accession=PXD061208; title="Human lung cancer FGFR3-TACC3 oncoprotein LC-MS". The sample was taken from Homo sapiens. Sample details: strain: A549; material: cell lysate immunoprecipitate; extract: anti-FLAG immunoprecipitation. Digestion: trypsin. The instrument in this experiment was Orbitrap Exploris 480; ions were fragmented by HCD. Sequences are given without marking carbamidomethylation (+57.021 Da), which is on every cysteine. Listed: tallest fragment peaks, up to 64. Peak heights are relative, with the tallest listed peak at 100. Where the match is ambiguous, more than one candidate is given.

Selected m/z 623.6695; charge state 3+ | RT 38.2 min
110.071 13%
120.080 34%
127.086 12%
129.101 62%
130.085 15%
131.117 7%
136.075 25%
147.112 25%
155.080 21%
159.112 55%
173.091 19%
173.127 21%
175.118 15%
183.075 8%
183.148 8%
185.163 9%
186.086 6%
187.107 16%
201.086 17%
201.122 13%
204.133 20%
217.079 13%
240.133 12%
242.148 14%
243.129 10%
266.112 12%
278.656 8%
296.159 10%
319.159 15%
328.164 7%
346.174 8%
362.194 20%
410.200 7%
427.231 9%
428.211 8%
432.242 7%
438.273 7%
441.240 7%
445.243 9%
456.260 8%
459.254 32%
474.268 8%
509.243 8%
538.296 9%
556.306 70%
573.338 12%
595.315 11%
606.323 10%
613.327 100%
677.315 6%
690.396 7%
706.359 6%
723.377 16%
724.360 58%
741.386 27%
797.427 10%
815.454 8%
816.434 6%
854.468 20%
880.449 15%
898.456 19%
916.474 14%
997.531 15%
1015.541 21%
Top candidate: EALEKPFTVIQGPPGTGK (confidence 0.99)
Mods: none
Theoretical neutral mass: 1868.0044 Da
Mass error: -9.5 ppm
Explained intensity: 71%
Cleavages seen: 9 of 17
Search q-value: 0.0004
Taxon: Homo sapiens
Observed mass: 1867.987 Da
Fragment ions: {"immonium F": 120.080, "int(GP-CO)": 127.086, "y1-H2O": 129.101, "y1-NH3": 130.085, "y1": 147.112, "int(GP)": 155.080, "a2": 173.091, "int(TV-CO)": 173.127, "b2-H2O": 183.075, "int(QG)": 186.086, "y2-NH3": 187.107, "b2": 201.086, "int(TV)": 201.122, "y2": 204.133, "int(IQ)": 242.148, "y6++": 278.656, "b3-H2O": 296.159, "int(PFT-H2O)": 328.164, "int(PFT)": 346.174, "y8-H2O++": 362.194, "int(PPGTG)": 410.200, "y5-H2O": 441.240, "int(PFTV)": 445.243, "y5": 459.254, "int(KPFT)": 474.268, "y6-H2O": 538.296, "y6": 556.306, "y7-H2O": 595.315, "y7": 613.327, "y8-H2O": 723.377, "y8-NH3": 724.360, "y8": 741.386, "y9": 854.468, "b8-H2O": 898.456, "b8": 916.474, "b9-H2O": 997.531, "b9": 1015.541}